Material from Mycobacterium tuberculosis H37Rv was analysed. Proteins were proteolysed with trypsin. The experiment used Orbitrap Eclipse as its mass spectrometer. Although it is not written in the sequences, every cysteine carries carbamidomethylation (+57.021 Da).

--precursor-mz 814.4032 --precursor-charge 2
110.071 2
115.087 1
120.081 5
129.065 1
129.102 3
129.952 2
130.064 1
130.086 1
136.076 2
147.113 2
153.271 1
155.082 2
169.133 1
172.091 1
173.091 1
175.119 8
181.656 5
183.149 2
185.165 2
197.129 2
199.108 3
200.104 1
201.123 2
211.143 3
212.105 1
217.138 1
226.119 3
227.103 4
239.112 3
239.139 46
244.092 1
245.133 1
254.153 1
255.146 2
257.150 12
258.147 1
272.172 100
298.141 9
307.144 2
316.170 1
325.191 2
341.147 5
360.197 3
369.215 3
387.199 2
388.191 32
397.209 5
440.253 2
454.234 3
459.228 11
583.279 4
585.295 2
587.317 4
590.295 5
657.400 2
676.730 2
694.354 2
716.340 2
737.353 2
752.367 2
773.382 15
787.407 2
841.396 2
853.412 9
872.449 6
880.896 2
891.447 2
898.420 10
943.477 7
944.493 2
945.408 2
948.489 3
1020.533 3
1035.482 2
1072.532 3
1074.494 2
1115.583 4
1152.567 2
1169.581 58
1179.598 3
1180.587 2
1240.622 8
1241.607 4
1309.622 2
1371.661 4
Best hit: [Acetyl]-TIMAPEAVGESLDPR - 0.99
Modified residues: acetylation on the N-terminus
Calculated monoisotopic mass: 1626.7923 Da
Precursor mass error: -0.3 ppm
Observed mass: 1626.792 Da
Identified fragments:
272.17: y2
1169.58: y11
239.14: b2-H2O
388.19: b3
773.38: y7
257.15: b2
459.23: b4
298.14: int. APE
175.12: y1
1240.62: y12
872.45: y8
397.21: int. PEAV
227.10: int. PE
1371.66: y13
1241.61: b12
587.32: y5
1072.53: y10
360.20: a3
199.11: int. PE-CO
454.23: int. PEAVG
585.30: y11^2
255.15: y2-NH3
387.20: y3
201.12: int. SL
316.17: int. IMA
245.13: int. IM
217.14: int. IM-CO